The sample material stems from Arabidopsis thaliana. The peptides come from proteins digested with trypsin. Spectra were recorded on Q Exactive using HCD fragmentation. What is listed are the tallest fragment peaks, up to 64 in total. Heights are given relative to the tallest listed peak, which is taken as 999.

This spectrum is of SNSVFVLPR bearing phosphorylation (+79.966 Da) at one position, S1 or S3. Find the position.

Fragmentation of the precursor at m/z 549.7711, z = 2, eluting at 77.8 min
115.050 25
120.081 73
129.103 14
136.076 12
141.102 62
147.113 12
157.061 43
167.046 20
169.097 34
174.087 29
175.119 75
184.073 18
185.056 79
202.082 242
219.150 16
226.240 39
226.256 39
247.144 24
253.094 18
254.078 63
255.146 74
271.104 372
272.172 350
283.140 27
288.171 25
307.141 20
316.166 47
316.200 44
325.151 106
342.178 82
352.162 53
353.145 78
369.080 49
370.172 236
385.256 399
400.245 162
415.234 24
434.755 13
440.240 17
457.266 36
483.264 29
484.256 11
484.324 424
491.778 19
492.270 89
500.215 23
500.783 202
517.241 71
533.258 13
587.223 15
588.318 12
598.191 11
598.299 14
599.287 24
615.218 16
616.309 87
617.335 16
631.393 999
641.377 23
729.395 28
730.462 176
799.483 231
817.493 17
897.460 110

The modified residue is S3: SNS(ph)VFVLPR. A fit to b2 at 202.082 and y7 at 897.460 is obtained with S3 and not with S1.

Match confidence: 99%
Ions assigned: 175.119 = y1, 272.172 = y2, 385.256 = y3, 484.324 = y4, 631.393 = y5, 316.200 = y5^2, 730.462 = y6, 897.460 = y7, 202.082 = b2, 369.080 = b3, 615.218 = b5, 255.146 = y2-17, 799.483 = y7-98, 400.245 = y7-98^2, 457.266 = y8-98^2, 184.073 = b2-18, 185.056 = b2-17, 271.104 = b3-98, 370.172 = b4-98, 517.241 = b5-98, 598.191 = b5-17, 616.309 = b6-98, 729.395 = b7-98, 174.087 = a2, 587.223 = a5, 500.783 = p-98^2, 219.150 = int. VF-28, 247.144 = int. VF, 120.081 = Imm-F